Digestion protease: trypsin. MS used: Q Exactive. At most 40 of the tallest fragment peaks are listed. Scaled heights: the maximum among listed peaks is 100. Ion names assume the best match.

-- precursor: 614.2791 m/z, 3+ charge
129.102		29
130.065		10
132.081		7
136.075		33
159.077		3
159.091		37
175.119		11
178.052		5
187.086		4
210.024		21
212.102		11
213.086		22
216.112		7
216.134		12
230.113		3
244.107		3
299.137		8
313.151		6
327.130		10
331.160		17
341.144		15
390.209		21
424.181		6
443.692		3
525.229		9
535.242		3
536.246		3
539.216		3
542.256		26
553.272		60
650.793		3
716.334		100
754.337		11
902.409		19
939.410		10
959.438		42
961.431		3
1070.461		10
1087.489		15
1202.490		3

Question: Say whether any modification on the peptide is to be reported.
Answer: No, nothing to report.

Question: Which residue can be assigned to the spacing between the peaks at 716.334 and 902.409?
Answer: The separation is 186.075, consistent with tryptophan (W) at residue mass 186.079.

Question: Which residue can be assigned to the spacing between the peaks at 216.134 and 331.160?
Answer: The spacing comes out at 115.026. That corresponds to aspartate (D), residue mass 115.027.

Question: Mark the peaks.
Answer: 136.075: Imm-Y; 159.091: Imm-W; 175.119: y1; 212.102: PN internal; 213.086: DP internal; 216.112: GW-CO internal; 216.134: b2; 244.107: GW internal; 313.151: b3-H2O; 327.130: DPN internal; 331.160: b3; 341.144: PDQ internal; 390.209: y3; 424.181: DPNP internal; 525.229: b5-NH3; 535.242: y8-H2O²⁺; 536.246: y4-NH3; 542.256: b5; 553.272: y4; 716.334: y5; 754.337: b7; 902.409: y6; 939.410: b9; 959.438: y7; 1070.461: y8-NH3; 1087.489: y8

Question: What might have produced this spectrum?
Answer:
  SKDPNPDQGWYYNTR (firm, 99%)